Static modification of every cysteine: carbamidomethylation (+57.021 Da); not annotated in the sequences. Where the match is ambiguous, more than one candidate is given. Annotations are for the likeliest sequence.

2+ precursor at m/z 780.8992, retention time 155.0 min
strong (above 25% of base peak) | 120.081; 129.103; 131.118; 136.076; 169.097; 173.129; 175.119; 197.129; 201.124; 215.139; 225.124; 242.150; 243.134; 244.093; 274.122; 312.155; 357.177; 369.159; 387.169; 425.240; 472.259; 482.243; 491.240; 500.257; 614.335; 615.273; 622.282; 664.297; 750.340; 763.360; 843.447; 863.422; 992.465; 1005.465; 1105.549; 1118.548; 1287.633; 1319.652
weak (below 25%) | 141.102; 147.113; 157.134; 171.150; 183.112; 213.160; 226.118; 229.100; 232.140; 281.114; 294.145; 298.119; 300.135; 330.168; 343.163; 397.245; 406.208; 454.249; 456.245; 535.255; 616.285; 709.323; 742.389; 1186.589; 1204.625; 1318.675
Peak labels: 1105.549 y9, 1319.652 y11, 357.177 b3, 992.465 y8, 242.150 b2, 863.422 y7, 750.340 y6, 175.119 y1, 225.124 b2-NH3, 622.282 y5, 491.240 y4, 232.140 y2, 1204.625 y10, 343.163 internal QDV, 456.245 b4
Candidate peptides:
1) LQDVLELQMMQGR | 0.99
Modifications: none; Calculated monoisotopic mass: 1559.7800 Da; Precursor mass error: +2.5 ppm; Cleavages seen: 10 of 12; Order taken from the database: L1-Q2, M10-Q11

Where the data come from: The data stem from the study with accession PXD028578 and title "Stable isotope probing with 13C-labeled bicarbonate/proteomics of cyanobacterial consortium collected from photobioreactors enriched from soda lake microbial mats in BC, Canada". Sample conditions: organism: cyanobacterial consortium (Candidatus Phormidium alkaliphilum with heterotrophic bacteria); material: cell pellet; treatment: 13C-bicarbonate (2% 13C); setting: stirred photobioreactor, 16:8 h light:dark. Enzyme: trypsin. The instrument in this experiment was Q Exactive; ions were fragmented by HCD.